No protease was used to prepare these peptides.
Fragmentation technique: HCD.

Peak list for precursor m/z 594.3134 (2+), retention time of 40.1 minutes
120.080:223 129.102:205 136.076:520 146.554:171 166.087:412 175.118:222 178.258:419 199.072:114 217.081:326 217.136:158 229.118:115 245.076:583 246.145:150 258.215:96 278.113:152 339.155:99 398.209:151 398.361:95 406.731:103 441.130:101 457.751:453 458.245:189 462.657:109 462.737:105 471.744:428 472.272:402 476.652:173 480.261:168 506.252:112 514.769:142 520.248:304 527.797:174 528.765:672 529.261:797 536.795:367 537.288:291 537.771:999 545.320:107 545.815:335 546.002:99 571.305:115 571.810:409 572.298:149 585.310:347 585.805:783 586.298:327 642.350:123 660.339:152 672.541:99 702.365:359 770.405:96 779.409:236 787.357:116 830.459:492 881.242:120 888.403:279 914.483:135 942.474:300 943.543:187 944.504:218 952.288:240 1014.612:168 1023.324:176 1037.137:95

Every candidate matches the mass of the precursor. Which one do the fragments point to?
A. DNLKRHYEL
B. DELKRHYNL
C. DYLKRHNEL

The answer is B. Matches among the b and y ions: 2 for A, 12 for B and 2 for C.

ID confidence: 99%
Peak assignments: {"y2": 246.15, "y5": 702.37, "y6": 830.46, "y7": 943.54, "y7^2": 472.27, "y8^2": 536.80, "b2": 245.08, "b5": 642.35, "b6": 779.41, "b7": 942.47, "b7^2": 471.74, "b8^2": 528.77, "y2-NH3": 229.12, "y8-H2O^2": 527.80, "b7-H2O^2": 462.74, "b8-NH3^2": 520.25, "a2": 217.08, "a7": 914.48, "precursor-H2O^2": 585.31, "precursor-NH3^2": 585.81, "int(YN)": 278.11, "immonium Y": 136.08}